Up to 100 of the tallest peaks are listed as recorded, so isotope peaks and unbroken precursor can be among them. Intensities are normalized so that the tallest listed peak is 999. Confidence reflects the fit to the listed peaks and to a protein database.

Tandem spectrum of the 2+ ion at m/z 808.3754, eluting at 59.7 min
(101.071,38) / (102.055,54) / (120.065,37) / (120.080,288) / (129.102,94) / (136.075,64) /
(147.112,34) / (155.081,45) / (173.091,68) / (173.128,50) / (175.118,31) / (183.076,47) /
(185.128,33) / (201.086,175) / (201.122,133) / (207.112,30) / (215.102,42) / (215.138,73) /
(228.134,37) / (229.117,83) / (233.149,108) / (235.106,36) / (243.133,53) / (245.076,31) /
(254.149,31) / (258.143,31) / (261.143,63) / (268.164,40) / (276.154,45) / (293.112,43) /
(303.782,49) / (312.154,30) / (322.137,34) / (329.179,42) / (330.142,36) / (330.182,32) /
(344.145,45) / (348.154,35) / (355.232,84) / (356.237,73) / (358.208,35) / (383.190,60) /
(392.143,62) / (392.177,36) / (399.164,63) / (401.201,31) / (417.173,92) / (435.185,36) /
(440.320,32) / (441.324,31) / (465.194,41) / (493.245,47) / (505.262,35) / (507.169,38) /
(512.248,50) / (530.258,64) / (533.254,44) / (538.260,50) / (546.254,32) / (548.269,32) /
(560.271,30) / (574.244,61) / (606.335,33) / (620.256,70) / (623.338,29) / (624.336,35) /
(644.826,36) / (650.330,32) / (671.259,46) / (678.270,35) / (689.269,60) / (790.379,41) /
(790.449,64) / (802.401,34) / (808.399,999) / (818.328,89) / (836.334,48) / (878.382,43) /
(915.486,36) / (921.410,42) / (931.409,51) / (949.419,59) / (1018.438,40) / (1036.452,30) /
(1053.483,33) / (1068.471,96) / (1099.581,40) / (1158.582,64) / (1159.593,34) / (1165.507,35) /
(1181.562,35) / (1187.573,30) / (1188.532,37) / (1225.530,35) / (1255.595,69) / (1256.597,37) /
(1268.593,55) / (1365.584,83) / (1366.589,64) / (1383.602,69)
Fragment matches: a(1) 102.055; y(1) 120.065; immonium F 120.080; a(2) 173.091; b(2)-H2O 183.076; b(2) 201.086; y(2)-H2O 215.138; y(2) 233.149; b(3)-H2O 330.142; b(3) 348.154; b(4)-H2O 417.173; b(4) 435.185; b(5)-H2O 530.258; b(5) 548.269; y(9) 921.410; b(9)-NH3 1036.452; b(9) 1053.483; y(10) 1068.471; y(11) 1181.562; b(11) 1225.530; y(12) 1268.593; b(13)-H2O 1365.584; b(13)-H2O isotope 1366.589; b(13) 1383.602
ID: EAFSLFDKDGDGTIT 0.99
PTMs: none; Formula: C71H106N16O27; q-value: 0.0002; Measured neutral mass: 1614.736 Da; Stretches of unproven order: E1-A2, D7-D9, G10-D11, G12-T13

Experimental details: The sample was sourced from Actinia fragacea. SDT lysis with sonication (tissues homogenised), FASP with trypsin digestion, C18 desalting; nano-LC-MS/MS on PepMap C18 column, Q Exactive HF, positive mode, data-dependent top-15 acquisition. Experimental condition: extract: SDT buffer protein extract, trypsin digest. The protease used was trypsin. Spectra were recorded on Q Exactive HF using HCD fragmentation.